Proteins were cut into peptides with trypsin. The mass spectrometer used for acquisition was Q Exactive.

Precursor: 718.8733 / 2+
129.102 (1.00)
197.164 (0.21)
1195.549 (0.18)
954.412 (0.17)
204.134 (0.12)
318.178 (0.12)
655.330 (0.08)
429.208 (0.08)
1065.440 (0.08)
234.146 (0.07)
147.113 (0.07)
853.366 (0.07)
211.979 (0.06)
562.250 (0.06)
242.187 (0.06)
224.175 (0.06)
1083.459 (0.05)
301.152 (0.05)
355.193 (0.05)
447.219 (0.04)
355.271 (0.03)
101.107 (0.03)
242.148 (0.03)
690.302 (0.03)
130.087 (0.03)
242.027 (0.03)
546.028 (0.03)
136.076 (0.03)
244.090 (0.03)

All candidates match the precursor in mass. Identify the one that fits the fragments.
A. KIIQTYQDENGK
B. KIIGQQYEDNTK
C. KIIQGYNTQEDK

A

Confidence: firm
Fragment ions:
101.107	a1
129.102	y1-H2O
130.087	y1-NH3
136.076	imm. Y
147.113	y1
204.134	y2
224.175	b2-H2O
242.148	internal-IQ
242.187	b2
244.090	internal-QD
301.152	y3-NH3
318.178	y3
355.271	b3
429.208	y4-H2O
447.219	y4
562.250	y5
690.302	y6
853.366	y7
954.412	y8
1065.440	y9-NH3
1195.549	y10